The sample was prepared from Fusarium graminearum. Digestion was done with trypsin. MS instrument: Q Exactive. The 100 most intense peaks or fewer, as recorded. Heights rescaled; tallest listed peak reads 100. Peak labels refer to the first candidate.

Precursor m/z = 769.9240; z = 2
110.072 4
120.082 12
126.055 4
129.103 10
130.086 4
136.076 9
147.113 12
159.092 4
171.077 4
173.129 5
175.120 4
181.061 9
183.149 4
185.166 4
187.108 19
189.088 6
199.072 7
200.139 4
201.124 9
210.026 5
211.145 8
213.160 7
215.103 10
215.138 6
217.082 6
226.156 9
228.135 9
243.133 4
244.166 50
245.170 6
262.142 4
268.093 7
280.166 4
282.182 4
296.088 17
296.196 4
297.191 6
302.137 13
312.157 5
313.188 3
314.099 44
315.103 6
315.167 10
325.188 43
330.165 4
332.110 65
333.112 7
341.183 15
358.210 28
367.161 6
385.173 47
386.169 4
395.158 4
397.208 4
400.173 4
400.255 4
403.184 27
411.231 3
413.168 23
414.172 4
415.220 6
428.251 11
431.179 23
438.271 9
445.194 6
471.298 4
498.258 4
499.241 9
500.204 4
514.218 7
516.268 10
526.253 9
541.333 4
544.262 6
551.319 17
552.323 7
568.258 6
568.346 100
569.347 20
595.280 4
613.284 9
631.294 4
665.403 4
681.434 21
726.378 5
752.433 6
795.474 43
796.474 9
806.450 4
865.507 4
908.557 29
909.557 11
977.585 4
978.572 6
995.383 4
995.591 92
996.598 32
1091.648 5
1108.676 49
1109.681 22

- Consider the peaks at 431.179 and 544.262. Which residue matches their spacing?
  The gap comes to 113.083. The residue that fits is leucine or isoleucine (L/I), residue mass 113.084.

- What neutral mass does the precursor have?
  First m/z − 1.00728, then × 2: 1537.833 Da.

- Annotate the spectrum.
  * 568.346 = y5
* 995.591 = y9
* 332.110 = b3
* 244.166 = y2
* 1108.676 = y10
* 314.099 = b3-H2O
* 325.188 = internal NLP
* 795.474 = y7
* 996.598 = y9 M+1
* 908.557 = y8
* 358.210 = y3
* 403.184 = a4
* 431.179 = b4
* 413.168 = b4-H2O
* 1109.681 = y10 M+1
* 681.434 = y6
* 569.347 = y5 M+1
* 187.108 = internal DV-CO
* 551.319 = y5-NH3
* 341.183 = y3-NH3
* 302.137 = internal SDV
* 147.113 = y1
* 428.251 = internal LSLN
* 909.557 = y8 M+1
* 129.103 = y1-H2O
* 315.167 = internal SLN
* 215.103 = internal DV
* 516.268 = a5
* 201.124 = internal LS
* 228.135 = internal LN
* 613.284 = b6-H2O
* 796.474 = y7 M+1
* 526.253 = b5-H2O
* 438.271 = internal LNLP
* 226.156 = y2-H2O
* 211.145 = internal LP
* 199.072 = b2-H2O
* 213.160 = internal VL
* 552.323 = y5-NH3 M+1
* 333.112 = b3 M+1
* 544.262 = b5
* 217.082 = b2
* 189.088 = a2
* 415.220 = internal SDVL
* 245.170 = y2 M+1
* 315.103 = b3-H2O M+1
* 978.572 = y9-NH3
* 1091.648 = y10-NH3
* 173.129 = internal LS-CO
* 631.294 = b6
* 977.585 = y9-H2O
* 183.149 = internal LP-CO
* 130.086 = y1-NH3
* 471.298 = y4
* 414.172 = b4-H2O M+1
* 185.166 = internal VL-CO
* 200.139 = internal LN-CO

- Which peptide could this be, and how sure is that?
  * ESDVLSLNLPLNPK | 99%